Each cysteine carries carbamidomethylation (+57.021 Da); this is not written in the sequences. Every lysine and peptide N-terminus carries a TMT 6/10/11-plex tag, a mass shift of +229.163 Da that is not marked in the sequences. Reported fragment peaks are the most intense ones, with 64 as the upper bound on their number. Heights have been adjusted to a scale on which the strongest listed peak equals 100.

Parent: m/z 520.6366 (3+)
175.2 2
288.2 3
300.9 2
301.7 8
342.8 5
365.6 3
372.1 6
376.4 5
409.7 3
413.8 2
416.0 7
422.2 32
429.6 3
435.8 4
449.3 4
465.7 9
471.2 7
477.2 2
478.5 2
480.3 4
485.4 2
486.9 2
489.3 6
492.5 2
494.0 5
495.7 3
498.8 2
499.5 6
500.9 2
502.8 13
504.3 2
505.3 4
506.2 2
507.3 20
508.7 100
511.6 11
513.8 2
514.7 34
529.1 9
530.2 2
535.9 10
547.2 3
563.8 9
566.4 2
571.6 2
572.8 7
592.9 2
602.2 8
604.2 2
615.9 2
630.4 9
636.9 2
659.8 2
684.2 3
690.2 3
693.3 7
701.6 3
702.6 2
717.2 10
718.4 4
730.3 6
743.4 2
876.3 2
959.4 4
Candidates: {"GSVQELSTIQIR": "99%"}
PTMs: only the fixed ones; Theoretical neutral mass: 1558.8882 Da; Matched intensity: 39%; Cleavages seen: 8 of 11; Taxon: Mus musculus; Measured neutral mass: 1558.888 Da; Stretches of unproven order: G1-Q4
Matched peaks: 288.2: y2 | 416.0: y3 | 422.2: b6(2+) | 465.7: b7(2+) | 480.3: y8(2+) | 507.3: b8-H2O(2+) | 514.7: p-H2O(3+) | 529.1: y4 | 530.2: y4+i | 563.8: b9-H2O(2+) | 572.8: b9(2+) | 630.4: y5 | 693.3: b11(2+) | 717.2: y6 | 718.4: y6+i | 730.3: b5 | 959.4: y8

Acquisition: organism=Mus musculus. Digestion protease: trypsin. How were the ions fragmented? By CID. Fragment masses are of low resolution, good to about 0.5 m/z.